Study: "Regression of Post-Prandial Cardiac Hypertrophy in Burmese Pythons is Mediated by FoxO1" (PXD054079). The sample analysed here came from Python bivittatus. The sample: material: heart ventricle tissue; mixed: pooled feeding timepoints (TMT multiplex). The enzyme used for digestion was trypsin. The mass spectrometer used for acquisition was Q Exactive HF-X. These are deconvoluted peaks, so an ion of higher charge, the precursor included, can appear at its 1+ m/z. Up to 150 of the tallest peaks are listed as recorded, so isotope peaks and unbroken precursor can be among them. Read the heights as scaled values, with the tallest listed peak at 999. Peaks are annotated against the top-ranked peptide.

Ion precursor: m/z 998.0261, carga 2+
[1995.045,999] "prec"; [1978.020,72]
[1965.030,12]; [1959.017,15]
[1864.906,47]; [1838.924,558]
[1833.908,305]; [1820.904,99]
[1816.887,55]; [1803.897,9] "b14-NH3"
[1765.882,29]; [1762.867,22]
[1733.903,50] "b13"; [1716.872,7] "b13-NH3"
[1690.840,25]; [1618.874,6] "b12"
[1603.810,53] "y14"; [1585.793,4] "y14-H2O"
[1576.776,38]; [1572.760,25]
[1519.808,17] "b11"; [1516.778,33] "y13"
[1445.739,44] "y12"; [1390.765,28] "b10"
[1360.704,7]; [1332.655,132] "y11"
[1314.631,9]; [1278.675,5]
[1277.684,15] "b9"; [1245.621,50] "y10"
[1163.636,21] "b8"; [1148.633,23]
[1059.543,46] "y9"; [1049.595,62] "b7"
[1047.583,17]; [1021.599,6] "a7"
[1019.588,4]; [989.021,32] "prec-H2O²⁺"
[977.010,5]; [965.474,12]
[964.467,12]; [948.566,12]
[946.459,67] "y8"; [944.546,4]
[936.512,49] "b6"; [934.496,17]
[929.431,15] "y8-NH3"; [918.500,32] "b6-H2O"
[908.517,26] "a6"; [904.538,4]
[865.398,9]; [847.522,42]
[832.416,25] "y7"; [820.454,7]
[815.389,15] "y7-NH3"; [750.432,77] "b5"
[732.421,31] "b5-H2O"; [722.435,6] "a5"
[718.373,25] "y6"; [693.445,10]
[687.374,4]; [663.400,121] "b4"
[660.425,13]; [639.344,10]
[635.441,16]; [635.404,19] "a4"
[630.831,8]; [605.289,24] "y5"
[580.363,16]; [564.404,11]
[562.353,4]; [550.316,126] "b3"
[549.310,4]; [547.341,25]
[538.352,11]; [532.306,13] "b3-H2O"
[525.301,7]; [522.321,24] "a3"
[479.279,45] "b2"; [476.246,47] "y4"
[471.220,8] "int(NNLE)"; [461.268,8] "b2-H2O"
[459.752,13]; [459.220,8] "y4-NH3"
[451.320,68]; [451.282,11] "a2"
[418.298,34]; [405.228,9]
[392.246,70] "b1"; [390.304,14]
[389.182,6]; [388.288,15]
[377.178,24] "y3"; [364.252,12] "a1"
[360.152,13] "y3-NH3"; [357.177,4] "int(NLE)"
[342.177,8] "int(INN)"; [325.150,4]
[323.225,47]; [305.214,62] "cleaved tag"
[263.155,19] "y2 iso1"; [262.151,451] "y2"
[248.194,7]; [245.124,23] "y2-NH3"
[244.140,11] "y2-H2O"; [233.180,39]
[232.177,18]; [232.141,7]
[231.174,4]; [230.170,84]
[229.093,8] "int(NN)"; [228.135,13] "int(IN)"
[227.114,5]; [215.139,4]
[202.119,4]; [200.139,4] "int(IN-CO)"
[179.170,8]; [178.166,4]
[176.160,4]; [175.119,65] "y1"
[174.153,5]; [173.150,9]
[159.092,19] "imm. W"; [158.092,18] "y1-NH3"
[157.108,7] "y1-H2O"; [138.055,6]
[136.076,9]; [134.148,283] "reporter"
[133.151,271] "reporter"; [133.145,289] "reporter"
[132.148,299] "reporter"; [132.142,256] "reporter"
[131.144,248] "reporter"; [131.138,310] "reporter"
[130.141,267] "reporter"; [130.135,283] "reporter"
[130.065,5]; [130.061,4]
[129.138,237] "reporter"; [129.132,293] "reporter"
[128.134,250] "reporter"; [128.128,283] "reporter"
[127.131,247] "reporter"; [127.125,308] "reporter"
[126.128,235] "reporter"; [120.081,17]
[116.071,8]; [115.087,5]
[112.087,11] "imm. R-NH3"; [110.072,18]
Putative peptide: (tmtpro)-SSAISWINNLEVDSR
Chance of being right: 99%
Could also be: none found
Mods: a TMTpro tag on the N-terminus
Matched intensity: 78%
Backbone bonds with an ion: 14 of 14
Protein: UDP-glucose ceramide glucosyltransferase-like 1 (UGGT1, A0A9F2N2D3)
Precursor neutral mass: 1994.038 Da